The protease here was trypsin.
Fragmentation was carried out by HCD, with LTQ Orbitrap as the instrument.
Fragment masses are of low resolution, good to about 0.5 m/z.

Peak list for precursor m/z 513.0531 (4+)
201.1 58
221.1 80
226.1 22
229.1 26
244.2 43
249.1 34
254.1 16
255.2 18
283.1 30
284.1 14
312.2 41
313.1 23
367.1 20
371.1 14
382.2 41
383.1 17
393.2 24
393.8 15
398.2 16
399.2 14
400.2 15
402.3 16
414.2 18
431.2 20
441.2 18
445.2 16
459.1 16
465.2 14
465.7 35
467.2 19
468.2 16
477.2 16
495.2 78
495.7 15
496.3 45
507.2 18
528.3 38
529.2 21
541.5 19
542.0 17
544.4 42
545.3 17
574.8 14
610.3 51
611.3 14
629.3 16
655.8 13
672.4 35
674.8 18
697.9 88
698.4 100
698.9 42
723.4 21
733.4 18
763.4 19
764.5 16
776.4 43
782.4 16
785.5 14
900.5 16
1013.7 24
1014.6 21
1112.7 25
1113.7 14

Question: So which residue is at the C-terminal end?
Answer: Lysine, written K.

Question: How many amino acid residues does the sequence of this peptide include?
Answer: 21 residues long.

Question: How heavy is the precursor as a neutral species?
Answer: Subtract 1.00728 from the m/z and multiply the result by 4: 2048.183 Da.

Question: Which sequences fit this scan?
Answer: GQIGAPMPGKVIDIKVVAGAK, probability 0.99

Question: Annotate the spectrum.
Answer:
y5 445.2
y6 544.4
y7 672.4
y8 785.5
y8 2+ 393.2
y9 900.5
y10 1013.7
y11 1112.7
y14 2+ 698.4
y14 3+ 465.7
y15 2+ 763.4
y10 2+ or b6-NH3 507.2
y6 13C 545.3
y11 13C 1113.7

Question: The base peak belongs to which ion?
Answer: Identity of m/z 698.4: y14 2+ - the last 14 residues (PGKVIDIKVVAGAK), charge 2+.

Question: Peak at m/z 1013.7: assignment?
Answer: Ion y10 is the peak at m/z 1013.7: the last 10 residues (IDIKVVAGAK), charge 1+.

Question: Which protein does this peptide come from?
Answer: Pyruvate carboxylase, mitochondrial (PC, P11498), residues 1110 to 1130.